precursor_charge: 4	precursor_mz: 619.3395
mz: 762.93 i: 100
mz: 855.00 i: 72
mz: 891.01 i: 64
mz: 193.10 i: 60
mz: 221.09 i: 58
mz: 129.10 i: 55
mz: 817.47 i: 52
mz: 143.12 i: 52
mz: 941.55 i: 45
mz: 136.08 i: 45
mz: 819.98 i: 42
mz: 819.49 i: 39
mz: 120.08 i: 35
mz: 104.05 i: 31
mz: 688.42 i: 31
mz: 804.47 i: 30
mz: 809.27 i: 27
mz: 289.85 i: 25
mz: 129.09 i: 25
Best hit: GYLMETAALDELLHLLKPQYR (prob. 0.60)
Fragment ions: M immonium = 104.05, Y immonium = 136.08, a2 = 193.10, b2 = 221.09, y12++ = 762.93, y6 = 804.47, y14++ = 855.00

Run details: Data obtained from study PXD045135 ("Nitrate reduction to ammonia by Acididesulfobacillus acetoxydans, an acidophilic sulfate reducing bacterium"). Origin (species): Acididesulfobacillus acetoxydans. Experimental condition: strain: DSM 29876; material: cells; medium: anoxic basal medium with glycerol and yeast extract; time: mid-exponential phase; treatment: nitrate as electron acceptor (20 mM nitrate). The proteins were cleaved with trypsin. The spectra come from Orbitrap Exploris 480, and fragmentation was by HCD.